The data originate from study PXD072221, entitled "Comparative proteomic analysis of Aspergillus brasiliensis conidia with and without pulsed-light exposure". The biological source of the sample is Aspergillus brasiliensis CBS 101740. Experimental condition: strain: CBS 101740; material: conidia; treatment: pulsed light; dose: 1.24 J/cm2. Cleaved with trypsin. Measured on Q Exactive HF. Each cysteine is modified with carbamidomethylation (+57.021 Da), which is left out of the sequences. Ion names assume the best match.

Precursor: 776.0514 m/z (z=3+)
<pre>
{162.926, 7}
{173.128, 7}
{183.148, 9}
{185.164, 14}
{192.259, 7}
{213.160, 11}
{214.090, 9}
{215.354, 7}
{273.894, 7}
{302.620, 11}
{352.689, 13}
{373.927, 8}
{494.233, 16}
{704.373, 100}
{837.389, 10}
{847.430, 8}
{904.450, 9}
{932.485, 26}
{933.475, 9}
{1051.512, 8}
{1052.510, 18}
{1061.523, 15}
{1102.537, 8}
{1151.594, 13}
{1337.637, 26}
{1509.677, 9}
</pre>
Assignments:
y6 704.373
y8 932.485
y4 494.233
y9 1061.523
y6++ 352.689
b10 904.450
b15 1509.677
b9 847.430
b12 1102.537
Rank 1: YKPSASAAAGPTYEDIPLTSMR, strong
Mods: none
Chemical formula: C102H160N26O34S
Monoisotopic mass: 2325.1311 Da
Error: +0.5 ppm
Share of listed intensity explained: 53%
Backbone bonds with an ion: 8 of 21
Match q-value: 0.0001
Measured neutral mass: 2325.132 Da
Order not fixed by the main ion series: Y1-A9, P11-T12, P17-L18, T19-R22